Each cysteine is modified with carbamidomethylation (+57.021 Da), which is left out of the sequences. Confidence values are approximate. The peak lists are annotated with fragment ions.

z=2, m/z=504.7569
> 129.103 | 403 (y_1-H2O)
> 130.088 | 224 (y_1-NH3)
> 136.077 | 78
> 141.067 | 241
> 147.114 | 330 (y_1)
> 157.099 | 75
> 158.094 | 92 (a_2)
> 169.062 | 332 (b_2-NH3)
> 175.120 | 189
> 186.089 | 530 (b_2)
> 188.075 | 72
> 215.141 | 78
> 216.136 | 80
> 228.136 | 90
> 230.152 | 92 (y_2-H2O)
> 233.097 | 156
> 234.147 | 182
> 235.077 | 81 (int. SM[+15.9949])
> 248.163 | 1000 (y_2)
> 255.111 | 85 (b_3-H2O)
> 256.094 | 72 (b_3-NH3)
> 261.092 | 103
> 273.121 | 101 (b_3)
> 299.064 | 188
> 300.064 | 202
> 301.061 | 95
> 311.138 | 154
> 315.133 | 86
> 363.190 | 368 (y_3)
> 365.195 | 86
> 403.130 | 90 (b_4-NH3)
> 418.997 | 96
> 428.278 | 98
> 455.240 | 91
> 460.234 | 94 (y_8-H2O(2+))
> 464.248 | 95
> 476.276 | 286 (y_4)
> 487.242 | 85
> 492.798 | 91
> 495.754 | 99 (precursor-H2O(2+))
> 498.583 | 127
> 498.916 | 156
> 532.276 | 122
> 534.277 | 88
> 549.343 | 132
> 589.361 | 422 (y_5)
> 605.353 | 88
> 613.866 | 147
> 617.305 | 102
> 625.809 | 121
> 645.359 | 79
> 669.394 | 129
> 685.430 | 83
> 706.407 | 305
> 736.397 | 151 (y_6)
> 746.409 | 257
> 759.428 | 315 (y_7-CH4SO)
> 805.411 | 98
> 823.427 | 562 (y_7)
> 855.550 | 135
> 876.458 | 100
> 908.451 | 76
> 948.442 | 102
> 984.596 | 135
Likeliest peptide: ANSM[+15.9949]LLDTK
Posterior probability: 0.99
Modifications: oxidation on M4
Intensity explained: 52%
Bonds covered: 7 of 8
Taxon: Homo sapiens

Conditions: The biological source of the sample is Homo sapiens. Enzyme used for proteolysis: trypsin. Frag. method: HCD.